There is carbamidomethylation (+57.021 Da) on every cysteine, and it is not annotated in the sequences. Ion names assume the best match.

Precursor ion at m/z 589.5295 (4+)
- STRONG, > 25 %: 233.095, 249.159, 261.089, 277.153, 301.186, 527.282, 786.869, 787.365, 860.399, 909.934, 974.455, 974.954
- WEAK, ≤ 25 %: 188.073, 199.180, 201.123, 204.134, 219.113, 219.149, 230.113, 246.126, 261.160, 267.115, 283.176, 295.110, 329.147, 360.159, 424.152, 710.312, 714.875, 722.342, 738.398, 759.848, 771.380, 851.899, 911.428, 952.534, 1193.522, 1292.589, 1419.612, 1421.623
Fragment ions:
y3	301.186
a2	249.159
internal-ME	261.089
y14(2+)	860.399
y15(2+)	909.934
internal-ME-CO	233.095
y13(2+) iso1	787.365
y16(2+) iso1	974.954
y5	527.282
b2	277.153
y13(2+)	786.869
y16(2+)	974.455
internal-YM-CO	267.115
y12(2+)	722.342
internal-MEV	360.159
y2	204.134
internal-YM	295.110
internal-YME	424.152
y3-H2O	283.176
Likeliest peptide: LYMEVFEYTRPMMHPEPGK
Confidence: almost certain, 99%
Calculated monoisotopic mass: 2354.0898 Da | Precursor mass error: -0.4 ppm | Explained intensity: 74% | Species: Homo sapiens | Order not shown by the fragments: L1-Y2, Y8-H14, P15-E16, G18-K19

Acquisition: The biological source of the sample is Homo sapiens. Sample details: strain: K562; treatment: none (nuclear proteome); extract: nuclear extract, FASP digest; method: label-free, SAX fractionation; fraction: SAX pH 4. Protein cleavage by trypsin. Fragment ions were generated by HCD.